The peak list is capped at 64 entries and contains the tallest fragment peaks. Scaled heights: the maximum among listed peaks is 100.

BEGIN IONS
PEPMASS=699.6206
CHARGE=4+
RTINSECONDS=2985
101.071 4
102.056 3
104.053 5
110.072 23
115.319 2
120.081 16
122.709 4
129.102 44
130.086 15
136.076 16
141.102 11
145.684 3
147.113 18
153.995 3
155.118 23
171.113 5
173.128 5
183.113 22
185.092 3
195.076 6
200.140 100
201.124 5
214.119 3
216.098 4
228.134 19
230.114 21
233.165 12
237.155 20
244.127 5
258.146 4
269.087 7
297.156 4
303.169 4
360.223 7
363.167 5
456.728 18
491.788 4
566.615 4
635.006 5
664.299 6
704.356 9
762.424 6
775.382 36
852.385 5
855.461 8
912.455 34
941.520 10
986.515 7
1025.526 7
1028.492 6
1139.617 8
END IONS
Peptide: NITQNSDSLIADKTGVLLHANTEGGVK, probability 90%
Molecular formula: C118H199N35O43
Precursor mass error: +2.6 ppm
Cleavages seen: 8 of 26
Protein: DUF342 domain-containing protein (FUT82_06145, A0A0B7GQR1)
Residues: 251-277
Residues whose order the peaks leave open: N1-I2, T3-I10, A11-D12, K13-L17, H19-A20, N21-E23, G24-V26
Fragment matches: 200.140: a2, 129.102: y1-H2O, 912.455: y9, 110.072: imm. H, 183.113: internal SL-H2O, 230.114: internal TQ, 228.134: b2, 456.728: y9²⁺, 147.113: y1, 130.086: y1-NH3, 704.356: y7, 855.461: y17²⁺, 360.223: y4, 1025.526: y10, 762.424: y15²⁺, 244.127: internal DK, 201.124: internal SL, 173.128: internal SL-CO, 216.098: internal NT, 101.071: imm. Q, 258.146: internal TGV, 214.119: internal GGV, 102.056: imm. E

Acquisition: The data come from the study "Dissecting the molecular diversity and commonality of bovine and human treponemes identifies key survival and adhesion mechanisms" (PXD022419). Recorded for this sample: material: cell pellet. For digestion, trypsin was used. Mass spectrometer used: Q Exactive.